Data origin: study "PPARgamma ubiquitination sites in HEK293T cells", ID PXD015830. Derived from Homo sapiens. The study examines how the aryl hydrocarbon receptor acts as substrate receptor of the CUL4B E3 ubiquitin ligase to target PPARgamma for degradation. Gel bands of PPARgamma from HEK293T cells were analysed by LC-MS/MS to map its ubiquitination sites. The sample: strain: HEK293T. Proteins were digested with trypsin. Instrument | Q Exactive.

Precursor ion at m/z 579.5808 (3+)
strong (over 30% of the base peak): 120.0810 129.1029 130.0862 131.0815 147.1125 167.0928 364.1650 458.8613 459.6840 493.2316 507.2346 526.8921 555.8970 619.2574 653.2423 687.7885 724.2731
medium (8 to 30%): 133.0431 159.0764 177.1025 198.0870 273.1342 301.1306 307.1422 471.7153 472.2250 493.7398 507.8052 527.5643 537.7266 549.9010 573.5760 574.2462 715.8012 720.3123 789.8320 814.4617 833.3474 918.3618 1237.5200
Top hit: ASGFHYGVH[+57.0215]AC[+57.0215]EGC[+57.0215]K, 0.90
Mods: carbamidomethylation on H9, carbamidomethylation on C11 and carbamidomethylation on C14
Chemical formula: C73H105N23O23S2
Monoisotopic mass: 1735.7195 Da
Bond coverage: 12 of 14
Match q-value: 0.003
Explained peaks: 120.08 (immonium F) | 129.10 (y1-H2O) | 130.09 (y1-NH3) | 131.08 (a2) | 133.04 (immonium C(cam)) | 147.11 (y1) | 159.08 (b2) | 198.09 (b3-H2O) | 273.13 (HY-CO internal) | 301.13 (HY internal) | 307.14 (y2) | 364.17 (y3) | 459.68 (y7++) | 507.23 (b9++) | 526.89 (y13+++) | 537.73 (y9++) | 573.58 (precursor-H2O+++) | 619.26 (y10++) | 653.24 (y5) | 687.79 (y11++) | 715.80 (b13++) | 720.31 (b7) | 724.27 (y6) | 789.83 (y13++) | 833.35 (y14++) | 918.36 (y7) | 1237.52 (y10)